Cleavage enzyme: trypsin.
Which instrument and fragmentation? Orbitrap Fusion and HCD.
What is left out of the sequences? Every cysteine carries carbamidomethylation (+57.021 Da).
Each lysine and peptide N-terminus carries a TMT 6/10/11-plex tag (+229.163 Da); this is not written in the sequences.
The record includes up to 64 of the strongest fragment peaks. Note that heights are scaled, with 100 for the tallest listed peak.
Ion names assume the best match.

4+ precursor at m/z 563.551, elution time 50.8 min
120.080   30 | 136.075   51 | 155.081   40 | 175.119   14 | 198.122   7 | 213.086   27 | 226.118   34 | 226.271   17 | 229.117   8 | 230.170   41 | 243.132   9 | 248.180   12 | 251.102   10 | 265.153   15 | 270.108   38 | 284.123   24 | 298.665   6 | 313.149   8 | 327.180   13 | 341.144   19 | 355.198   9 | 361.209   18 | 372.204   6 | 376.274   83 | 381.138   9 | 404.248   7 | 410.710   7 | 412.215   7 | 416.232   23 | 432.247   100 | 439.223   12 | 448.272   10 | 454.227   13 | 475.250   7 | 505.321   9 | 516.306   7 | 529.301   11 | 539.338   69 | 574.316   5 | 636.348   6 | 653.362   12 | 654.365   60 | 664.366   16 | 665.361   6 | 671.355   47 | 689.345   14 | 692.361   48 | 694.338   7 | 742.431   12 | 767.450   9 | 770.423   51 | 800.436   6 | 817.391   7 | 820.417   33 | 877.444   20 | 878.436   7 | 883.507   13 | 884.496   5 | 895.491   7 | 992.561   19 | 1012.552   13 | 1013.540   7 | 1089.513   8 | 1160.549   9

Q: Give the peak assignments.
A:
- imm(Y), 136.075
- int. GP, 155.081
- int. PD, 213.086
- int. PGA, 226.118
- int. LD, 229.117
- whole tag, 230.170
- int. GPD, 270.108
- int. PDA, 284.123
- int. GPDA, 341.144
- b1, 361.209
- y1, 376.274
- a2, 404.248
- b2, 432.247
- int. PGALD, 454.227
- b3, 529.301
- y2, 539.338
- y3-H2O, 636.348
- y3, 654.365
- a4, 664.366
- b4, 692.361
- y4, 767.450
- b5, 820.417
- b6, 877.444
- y7, 992.561
- b8, 1089.513
- b9, 1160.549

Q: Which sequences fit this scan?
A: {"MAPYQGPDAVPGALDYK": "99%"}

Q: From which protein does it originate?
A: Alpha-actinin-4 (ACTN4, O43707), residues 883 to 899.

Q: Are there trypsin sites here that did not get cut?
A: No site was missed.

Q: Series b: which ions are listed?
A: b1, b2, b3, b4, b5, b6, b8 and b9.

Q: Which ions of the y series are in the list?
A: y1, y2, y3, y4 and y7.